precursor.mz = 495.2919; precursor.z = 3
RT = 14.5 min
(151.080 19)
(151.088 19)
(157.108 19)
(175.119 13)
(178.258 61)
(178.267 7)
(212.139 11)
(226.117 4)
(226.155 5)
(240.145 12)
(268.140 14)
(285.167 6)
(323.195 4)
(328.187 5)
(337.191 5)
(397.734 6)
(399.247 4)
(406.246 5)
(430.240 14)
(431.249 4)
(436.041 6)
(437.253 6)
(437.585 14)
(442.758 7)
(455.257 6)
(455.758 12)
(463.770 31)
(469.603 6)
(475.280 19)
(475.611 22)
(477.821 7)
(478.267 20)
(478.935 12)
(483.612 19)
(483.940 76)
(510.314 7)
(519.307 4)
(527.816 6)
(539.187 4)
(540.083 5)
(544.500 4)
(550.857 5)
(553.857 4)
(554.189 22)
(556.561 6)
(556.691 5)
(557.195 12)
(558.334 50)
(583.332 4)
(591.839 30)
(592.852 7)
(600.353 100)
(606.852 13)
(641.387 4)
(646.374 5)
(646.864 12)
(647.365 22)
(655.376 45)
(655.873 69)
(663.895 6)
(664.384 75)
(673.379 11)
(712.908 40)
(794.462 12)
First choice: RQPKYPRKSAPR
P(correct): 99%
PTMs: none
Theoretical neutral mass: 1482.8532 Da
Mass error: +0.5 ppm
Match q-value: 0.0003
Source protein: Large ribosomal subunit protein uL23 (RPL23A, P62750)
Position in protein: 56-67
Protein's organism: Homo sapiens
Observed mass: 1482.854 Da
Stretches of unproven order: P3-K4, P6-R7, S9-A10
Assignments:
y1	175.119
y4	430.240
y5	558.334
y7 2+	406.246
y10 2+	600.353
y11 2+	664.384
b2	285.167
b4	510.314
b5	673.379
b5 2+	337.191
b7 2+	463.770
b8 2+	527.816
b10 2+	606.852
b11 2+	655.376
y1-H2O	157.108
y7-NH3	794.462
y7-NH3 2+	397.734
y10-NH3 2+	591.839
y11-NH3 2+	655.873
b2-NH3	268.140
b5-H2O 2+	328.187
b7-NH3 2+	455.257
b8-NH3 2+	519.307
b11-H2O 2+	646.374
b11-NH3 2+	646.864
internal-QP	226.117
internal-PK	226.155

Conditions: The analysed material came from Homo sapiens. Sample details: material: brain tumor tissue; clinical group: medulloblastoma; extract: HLA class I immunoprecipitation (W6/32). Keep in mind that nobody digested this sample with a protease before measuring it. Tandem mass spectra were obtained on Orbitrap Fusion Lumos by means of CID fragmentation.